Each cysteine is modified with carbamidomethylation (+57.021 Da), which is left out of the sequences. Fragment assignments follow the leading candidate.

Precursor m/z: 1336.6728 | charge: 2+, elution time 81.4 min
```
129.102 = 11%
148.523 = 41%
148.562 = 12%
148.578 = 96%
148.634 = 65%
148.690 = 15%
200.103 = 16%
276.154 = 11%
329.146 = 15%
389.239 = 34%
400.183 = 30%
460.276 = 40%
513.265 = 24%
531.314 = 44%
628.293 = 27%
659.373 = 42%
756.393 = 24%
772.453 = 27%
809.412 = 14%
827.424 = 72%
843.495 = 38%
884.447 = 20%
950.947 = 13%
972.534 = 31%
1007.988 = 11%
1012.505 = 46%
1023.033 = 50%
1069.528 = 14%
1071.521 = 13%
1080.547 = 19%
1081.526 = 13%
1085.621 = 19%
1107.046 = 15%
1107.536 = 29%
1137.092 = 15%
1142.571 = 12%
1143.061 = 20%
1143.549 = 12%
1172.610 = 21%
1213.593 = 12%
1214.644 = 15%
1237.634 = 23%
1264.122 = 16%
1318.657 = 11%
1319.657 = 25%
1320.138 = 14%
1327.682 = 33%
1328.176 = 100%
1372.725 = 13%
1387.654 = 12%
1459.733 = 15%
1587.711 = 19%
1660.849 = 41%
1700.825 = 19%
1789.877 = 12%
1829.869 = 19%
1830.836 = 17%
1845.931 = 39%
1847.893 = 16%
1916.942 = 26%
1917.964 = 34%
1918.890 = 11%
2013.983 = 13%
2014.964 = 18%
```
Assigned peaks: y1-H2O at 129.102; b2 at 200.103; y2 at 276.154; b3 at 329.146; y3 at 389.239; b4 at 400.183; y4 at 460.276; b5 at 513.265; y5 at 531.314; b6 at 628.293; y6 at 659.373; b7 at 756.393; y7 at 772.453; b8-H2O at 809.412; b8 at 827.424; y8 at 843.495; b9 at 884.447; b20++ at 950.947; y9 at 972.534; b10 at 1012.505; y21++ at 1023.033; b11 at 1069.528; b22++ at 1071.521; y22++ at 1080.547; y10 at 1085.621; b23++ at 1107.046; y23++ at 1137.092; b24++ at 1142.571; y24++ at 1172.610; b13 at 1213.593; y11 at 1214.644; parent-H2O++ at 1327.682; parent-NH3++ at 1328.176; y13 at 1372.725; b15 at 1387.654; b17 at 1587.711; y17 at 1660.849; b18 at 1700.825; b19 at 1829.869; y19 at 1845.931; y20 at 1916.942; b21 at 2013.983
Plausible peptides:
1. AQEALDKAGQGGSSSAEIEALQAALEK (almost certain, 99%)
Share of listed intensity explained: 68%
Bond coverage: 23 of 26
Observed mass: 2671.331 Da
Order not shown by the fragments: A1-Q2, G12-S13, E26-K27

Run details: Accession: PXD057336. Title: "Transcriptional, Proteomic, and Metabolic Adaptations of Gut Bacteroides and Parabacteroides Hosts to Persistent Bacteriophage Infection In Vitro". The digesting enzyme was trypsin. MS instrument: Orbitrap Exploris 480 | fragmentation: HCD.